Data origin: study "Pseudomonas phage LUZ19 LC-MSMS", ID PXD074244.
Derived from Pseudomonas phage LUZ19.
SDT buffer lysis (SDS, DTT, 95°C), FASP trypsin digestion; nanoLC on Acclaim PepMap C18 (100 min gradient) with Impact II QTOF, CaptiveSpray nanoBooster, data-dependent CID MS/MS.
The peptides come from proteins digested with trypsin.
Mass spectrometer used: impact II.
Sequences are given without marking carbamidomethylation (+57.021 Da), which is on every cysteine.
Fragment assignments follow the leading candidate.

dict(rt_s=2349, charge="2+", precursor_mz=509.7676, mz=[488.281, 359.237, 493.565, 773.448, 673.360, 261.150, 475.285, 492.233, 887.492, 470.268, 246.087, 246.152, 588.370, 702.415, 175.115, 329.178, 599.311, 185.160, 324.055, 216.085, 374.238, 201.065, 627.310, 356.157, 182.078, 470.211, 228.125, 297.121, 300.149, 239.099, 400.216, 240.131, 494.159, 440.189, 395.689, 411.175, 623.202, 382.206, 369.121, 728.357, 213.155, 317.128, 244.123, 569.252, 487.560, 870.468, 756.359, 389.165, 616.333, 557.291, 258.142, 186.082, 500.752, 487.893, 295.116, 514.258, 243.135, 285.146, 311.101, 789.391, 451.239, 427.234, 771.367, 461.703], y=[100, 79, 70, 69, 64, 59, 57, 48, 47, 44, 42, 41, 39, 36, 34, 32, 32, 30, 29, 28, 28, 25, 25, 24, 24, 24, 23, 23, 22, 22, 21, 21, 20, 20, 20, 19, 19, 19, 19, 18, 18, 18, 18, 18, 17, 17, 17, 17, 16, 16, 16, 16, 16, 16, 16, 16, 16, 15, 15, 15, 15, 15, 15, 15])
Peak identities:
374.238  y_3
475.285  y_4
588.370  y_5
702.415  y_6
773.448  y_7
887.492  y_8
246.087  b_2
317.128  b_3
870.468  y_8-NH3
Match: MNANLTLNK (prob. 0.99)
Modified residues: none | Precursor mass error: -6.9 ppm | Explained intensity: 20% | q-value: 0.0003 | Species: Pseudomonas phage | Observed mass: 1017.521 Da | Order taken from the database: L7-K9